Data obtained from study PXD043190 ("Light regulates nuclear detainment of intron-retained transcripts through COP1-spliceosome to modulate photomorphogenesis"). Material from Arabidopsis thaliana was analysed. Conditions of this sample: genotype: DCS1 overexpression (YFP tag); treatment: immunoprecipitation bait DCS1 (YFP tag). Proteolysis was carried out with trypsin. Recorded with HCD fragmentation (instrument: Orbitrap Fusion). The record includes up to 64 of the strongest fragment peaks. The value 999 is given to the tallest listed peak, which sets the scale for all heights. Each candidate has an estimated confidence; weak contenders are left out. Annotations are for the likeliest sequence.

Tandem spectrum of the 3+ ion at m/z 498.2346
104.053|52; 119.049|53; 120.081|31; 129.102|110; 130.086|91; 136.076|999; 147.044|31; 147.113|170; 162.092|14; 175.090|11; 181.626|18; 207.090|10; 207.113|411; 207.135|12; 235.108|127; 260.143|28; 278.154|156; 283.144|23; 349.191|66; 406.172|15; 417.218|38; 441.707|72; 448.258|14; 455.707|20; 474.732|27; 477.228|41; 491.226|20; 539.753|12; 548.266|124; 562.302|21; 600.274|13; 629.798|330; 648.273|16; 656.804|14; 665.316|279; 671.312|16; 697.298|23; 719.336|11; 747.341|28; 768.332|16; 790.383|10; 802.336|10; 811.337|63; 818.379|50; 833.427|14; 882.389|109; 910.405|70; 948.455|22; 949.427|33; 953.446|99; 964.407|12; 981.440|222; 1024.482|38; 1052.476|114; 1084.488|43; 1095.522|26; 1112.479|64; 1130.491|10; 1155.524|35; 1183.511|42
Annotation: 147.113 y1+ +K; 278.154 y2+ +M; 349.191 y3+ +A; 448.258 y4+ +V; 562.302 y5+ +N; 833.427 y7+ +RD; 417.218 y7++; 948.455 y8+ +D; 474.732 y8++; 1095.522 y9+ +F; 548.266 y9++; 629.798 y10++ +Y; 665.316 y11++ +A; 235.108 b2+ +YA; 129.102 y1-H2O+; 130.086 y1-NH3+; 260.143 y2-H2O+; 539.753 y9-NH3++; 656.804 y11-NH3++; 207.113 a2+; 104.053 immonium M; 120.081 immonium F; 136.076 immonium Y
Putative peptide: YAYFDRDNVAMK (99%)
Modifications: none
Formula: C67H97N17O20S
Backbone bonds with an ion: 10 of 11